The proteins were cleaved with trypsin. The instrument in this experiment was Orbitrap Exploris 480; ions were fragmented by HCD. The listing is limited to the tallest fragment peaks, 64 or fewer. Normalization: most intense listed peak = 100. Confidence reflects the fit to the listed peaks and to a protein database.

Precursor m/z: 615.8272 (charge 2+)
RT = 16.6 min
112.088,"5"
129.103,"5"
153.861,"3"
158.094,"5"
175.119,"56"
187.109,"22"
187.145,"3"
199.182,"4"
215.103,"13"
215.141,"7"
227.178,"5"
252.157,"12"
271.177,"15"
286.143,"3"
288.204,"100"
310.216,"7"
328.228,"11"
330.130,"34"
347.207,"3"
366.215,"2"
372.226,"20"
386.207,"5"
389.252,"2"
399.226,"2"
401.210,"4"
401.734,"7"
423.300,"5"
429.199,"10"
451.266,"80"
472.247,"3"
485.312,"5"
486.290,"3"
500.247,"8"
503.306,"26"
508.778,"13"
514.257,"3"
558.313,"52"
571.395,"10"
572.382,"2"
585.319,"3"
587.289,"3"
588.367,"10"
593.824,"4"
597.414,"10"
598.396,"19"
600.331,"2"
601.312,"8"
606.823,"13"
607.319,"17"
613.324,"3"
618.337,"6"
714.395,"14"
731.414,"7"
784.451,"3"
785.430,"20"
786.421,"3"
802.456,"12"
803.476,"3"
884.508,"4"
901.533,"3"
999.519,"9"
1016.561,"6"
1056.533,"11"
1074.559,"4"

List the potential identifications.
1) DVDVALDTARR (prob. 99%)

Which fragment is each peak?
mz,ion
112.088,R-NH3 immonium
158.094,y1-NH3+
175.119,y1+
187.109,a2+
215.103,b2+
286.143,int DVA
330.130,b3+
366.215,y6++
399.226,int DVAL
401.734,y7++
429.199,b4+
451.266,y8++
503.306,y4+
508.778,y9++
558.313,y10++
600.331,y5-H2O+
601.312,y5-NH3+
606.823,p-H2O++
607.319,p-NH3++
613.324,b6+
618.337,y5+
714.395,y6-NH3+
731.414,y6+
784.451,y7-H2O+
785.430,y7-NH3+
802.456,y7+
884.508,y8-NH3+
901.533,y8+
999.519,y9-NH3+
1016.561,y9+
1056.533,b10+